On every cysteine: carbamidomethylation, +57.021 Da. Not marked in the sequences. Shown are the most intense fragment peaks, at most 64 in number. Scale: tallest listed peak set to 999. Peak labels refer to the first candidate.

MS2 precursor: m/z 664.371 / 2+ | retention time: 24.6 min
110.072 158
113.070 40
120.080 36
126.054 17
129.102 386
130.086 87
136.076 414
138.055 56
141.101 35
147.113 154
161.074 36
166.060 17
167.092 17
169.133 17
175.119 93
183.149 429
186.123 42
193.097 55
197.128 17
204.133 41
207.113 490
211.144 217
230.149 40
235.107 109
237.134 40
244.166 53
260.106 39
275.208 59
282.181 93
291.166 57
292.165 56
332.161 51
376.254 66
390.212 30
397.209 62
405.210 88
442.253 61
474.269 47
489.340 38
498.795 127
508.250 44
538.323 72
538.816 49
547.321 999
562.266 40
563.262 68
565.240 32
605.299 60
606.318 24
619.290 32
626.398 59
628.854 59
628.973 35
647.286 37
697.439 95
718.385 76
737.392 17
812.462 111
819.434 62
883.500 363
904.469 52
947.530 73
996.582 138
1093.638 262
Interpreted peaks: 110.07 is imm(H); 129.10 is y1-H2O; 130.09 is y1-NH3; 136.08 is imm(Y); 147.11 is y1; 183.15 is internal PL-CO; 207.11 is a2; 211.14 is internal PL; 230.15 is internal TK; 235.11 is b2; 275.21 is y2; 282.18 is internal PLA; 332.16 is b3; 376.25 is y3; 397.21 is internal PLAD; 442.25 is y8++; 489.34 is y4; 498.80 is y9++; 547.32 is y10++; 626.40 is y5; 628.85 is y11++; 697.44 is y6; 812.46 is y7; 883.50 is y8; 996.58 is y9; 1093.64 is y10
Call: AYPLADAHLTKK
Estimated confidence: high
Modifications: none; Chemical formula: C61H98N16O17; Cleavages seen: 11 of 11; Organism: Homo sapiens; Observed mass: 1326.727 Da; Residues the ladder does not order: none

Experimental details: The sample was taken from Homo sapiens. Conditions of this sample: strain: LN308 glioblastoma cell line; material: conditioned medium (secretome); medium: serum-free DMEM; extract: ethanol-precipitated proteins, tryptic digest. Cleaved with trypsin. MS instrument: Q Exactive | fragmentation: HCD.